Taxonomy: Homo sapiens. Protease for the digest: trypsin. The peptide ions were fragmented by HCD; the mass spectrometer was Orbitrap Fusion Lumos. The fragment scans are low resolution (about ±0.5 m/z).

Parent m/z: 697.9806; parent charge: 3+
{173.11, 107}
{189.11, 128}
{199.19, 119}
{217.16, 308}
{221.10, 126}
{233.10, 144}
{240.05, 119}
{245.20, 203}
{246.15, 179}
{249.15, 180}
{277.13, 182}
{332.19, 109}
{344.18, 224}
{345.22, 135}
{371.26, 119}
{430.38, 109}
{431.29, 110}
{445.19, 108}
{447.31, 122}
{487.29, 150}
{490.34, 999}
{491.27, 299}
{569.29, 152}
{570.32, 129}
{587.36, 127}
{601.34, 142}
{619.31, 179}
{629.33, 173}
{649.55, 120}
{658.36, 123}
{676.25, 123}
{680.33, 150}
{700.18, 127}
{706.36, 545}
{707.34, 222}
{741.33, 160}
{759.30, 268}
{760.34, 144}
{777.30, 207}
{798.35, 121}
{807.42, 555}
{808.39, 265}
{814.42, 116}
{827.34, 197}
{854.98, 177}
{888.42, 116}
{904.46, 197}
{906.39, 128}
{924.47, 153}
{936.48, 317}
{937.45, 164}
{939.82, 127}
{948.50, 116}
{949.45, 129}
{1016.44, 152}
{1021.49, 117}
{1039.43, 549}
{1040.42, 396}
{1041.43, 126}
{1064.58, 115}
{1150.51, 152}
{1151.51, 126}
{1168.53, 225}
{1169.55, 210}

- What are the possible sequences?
  1. EKDTMATFECETSEPFVK, high, 99%

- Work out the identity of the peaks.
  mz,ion
246.15,y2
490.34,y4
491.27,y4 iso1
601.34,y5-H2O
619.31,y5
658.36,y11 2+ or b6-H2O
676.25,b6
706.36,y6
707.34,y6 iso1
759.30,b7-H2O
777.30,b7
807.42,y7
808.39,y7 iso1
906.39,b8-H2O
924.47,b8
936.48,y8
937.45,y8 iso1
1021.49,y9-H2O
1039.43,y9
1040.42,y9 iso1
1150.51,y10-H2O
1151.51,y10-H2O iso1
1168.53,y10
1169.55,y10 iso1

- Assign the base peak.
  The peak at m/z 490.34 is y4: the last 4 residues (PFVK), charge 1+.

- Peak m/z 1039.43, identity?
  The ion observed at m/z 1039.43 is y9. It represents the last 9 residues (CETSEPFVK), charge 1+.

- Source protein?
  Titin (TTN, Q8WZ42), residues 2187 to 2204.